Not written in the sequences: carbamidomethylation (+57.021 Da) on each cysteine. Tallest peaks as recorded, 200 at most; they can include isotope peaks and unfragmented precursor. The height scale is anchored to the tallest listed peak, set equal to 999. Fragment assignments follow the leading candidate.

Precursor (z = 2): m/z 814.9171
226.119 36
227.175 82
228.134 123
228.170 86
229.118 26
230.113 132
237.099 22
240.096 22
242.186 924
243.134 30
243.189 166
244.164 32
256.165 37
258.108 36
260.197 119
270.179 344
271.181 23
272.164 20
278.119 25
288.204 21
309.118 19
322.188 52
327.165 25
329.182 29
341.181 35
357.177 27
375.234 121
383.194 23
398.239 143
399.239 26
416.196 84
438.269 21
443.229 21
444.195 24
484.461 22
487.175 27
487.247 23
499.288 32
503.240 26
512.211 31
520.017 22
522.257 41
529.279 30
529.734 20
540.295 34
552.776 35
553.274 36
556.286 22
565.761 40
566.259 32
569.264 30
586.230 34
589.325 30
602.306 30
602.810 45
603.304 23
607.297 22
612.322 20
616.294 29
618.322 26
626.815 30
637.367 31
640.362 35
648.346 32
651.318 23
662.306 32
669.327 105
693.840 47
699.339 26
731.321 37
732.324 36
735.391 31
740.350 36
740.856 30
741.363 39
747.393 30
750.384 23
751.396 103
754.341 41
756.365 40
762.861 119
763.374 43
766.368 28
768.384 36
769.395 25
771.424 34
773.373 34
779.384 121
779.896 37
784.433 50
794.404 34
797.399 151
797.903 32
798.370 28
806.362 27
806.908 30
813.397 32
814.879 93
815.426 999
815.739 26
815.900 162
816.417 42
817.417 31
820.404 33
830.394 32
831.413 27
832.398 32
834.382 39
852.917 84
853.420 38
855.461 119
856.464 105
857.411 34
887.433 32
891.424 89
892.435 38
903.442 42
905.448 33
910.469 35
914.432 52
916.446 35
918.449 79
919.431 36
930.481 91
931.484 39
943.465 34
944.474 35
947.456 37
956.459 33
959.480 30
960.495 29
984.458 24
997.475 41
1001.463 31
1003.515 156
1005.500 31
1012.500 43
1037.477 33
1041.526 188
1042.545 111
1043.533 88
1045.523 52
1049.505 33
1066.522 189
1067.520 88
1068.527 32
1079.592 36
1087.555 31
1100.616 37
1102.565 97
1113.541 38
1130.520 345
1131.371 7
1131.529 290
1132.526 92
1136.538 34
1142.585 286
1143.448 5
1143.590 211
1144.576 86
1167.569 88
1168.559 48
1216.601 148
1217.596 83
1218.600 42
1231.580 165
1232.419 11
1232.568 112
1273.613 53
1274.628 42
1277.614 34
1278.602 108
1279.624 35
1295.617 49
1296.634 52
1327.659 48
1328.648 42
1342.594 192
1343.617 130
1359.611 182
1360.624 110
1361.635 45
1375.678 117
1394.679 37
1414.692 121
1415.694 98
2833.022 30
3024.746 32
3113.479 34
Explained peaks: [(288.204, "y2+"), (375.234, "y3+"), (637.367, "y5+"), (784.433, "y6+"), (855.461, "y7+"), (1041.526, "y9+"), (1142.585, "y10+"), (1327.659, "y12+"), (1414.692, "y13+"), (487.247, "b5+"), (626.815, "y11-H2O++"), (699.339, "y13-NH3++"), (341.181, "b4-H2O+"), (856.464, "y7+ iso1"), (1143.590, "y10+ iso1"), (1415.694, "y13+ iso1")]
Peptide: TLSGQTGEAFYVSIR
Certainty: 0.90
Modifications: none | Elemental formula: C72H113N19O24 | Calculated mass: 1627.8206 Da | Explained intensity: 12% | Bond coverage: 9 of 14 | From protein: Methionine synthase (METH, B7GBG7) | Residues: 205-219 | Protein's organism: Phaeodactylum tricornutum | Stretches of unproven order: T1-L2, G4-Q5, G7-E8, Y11-V12, I14-R15

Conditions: Sample: Phaeodactylum tricornutum. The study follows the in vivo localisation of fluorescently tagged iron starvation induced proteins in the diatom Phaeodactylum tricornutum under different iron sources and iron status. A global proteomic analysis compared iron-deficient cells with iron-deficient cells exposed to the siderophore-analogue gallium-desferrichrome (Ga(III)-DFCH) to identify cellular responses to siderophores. Conditions of this sample: material: cells. Proteins were proteolysed with trypsin. Instrument: Q Exactive Plus.